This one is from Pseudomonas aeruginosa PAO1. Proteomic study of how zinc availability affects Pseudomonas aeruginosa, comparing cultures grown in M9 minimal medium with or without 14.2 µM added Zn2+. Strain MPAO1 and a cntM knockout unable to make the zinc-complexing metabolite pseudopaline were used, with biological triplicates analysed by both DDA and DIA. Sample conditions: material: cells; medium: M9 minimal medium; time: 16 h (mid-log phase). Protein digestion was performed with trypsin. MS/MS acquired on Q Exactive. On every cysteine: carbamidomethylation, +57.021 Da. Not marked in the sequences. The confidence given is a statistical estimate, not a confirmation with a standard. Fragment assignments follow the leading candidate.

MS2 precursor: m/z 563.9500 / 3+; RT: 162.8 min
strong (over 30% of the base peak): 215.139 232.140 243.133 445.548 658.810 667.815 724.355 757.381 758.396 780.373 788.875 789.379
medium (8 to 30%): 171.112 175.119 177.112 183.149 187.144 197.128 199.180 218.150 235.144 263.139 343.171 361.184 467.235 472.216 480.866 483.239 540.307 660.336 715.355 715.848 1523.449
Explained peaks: y1+ +R = 175.119, y2+ +G = 232.140, y3+ +E = 361.184, y6+ +GLE = 660.336, y7+ +P = 757.381, y12++ = 667.815, y12+++ = 445.548, y13++ +L = 724.355, y13+++ = 483.239, y14++ +E = 788.875, b2+ +IE = 243.133, y3-H2O+ = 343.171, y4-H2O+ = 472.216, y12-H2O++ = 658.810, y13-H2O++ = 715.355, y13-NH3++ = 715.848, a2+ = 215.139, int. GL = 171.112, y14++ iso1 = 789.379
Top hit: IELPLSLEPGLEEGR with a calcium ion in place of two protons (+37.947 Da); the site is not settled
Match confidence: high, 90%
Not ruled out: none
Protein match: Probable ATP-binding component of ABC transporter (PA3187, Q9HZ51)
Location: 266-280
Precursor neutral mass: 1688.828 Da